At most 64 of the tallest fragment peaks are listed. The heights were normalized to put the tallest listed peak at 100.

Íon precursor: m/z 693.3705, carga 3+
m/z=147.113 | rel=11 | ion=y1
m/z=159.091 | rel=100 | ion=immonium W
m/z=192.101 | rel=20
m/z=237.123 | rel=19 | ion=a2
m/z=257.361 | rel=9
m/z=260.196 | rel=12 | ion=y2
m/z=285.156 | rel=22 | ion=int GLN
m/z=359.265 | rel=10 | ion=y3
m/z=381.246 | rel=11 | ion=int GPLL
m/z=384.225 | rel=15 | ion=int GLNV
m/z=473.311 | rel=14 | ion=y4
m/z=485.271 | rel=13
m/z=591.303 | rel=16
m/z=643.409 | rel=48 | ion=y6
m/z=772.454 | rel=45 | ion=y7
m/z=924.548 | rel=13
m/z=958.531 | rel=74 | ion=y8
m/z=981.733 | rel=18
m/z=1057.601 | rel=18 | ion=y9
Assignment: YTSSGPLLAMVWEGLNVIK
P(correct): 0.90
Other contenders: n/a
Modified residues: none
Chemical formula: C96H152N22O27S
Theoretical neutral mass: 2077.0918 Da
Precursor error: -1.0 ppm
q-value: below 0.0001
Source protein: Nucleoside diphosphate kinase (nme2b.2, Q7SXL4)
Protein positions: 68-86
Organism: Danio rerio
Measured neutral mass: 2077.090 Da

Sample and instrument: The sample was sourced from Danio rerio. Conditions of this sample: material: whole larvae; time: 6 days post fertilization. Proteins were digested with trypsin. Spectrometer: Q Exactive.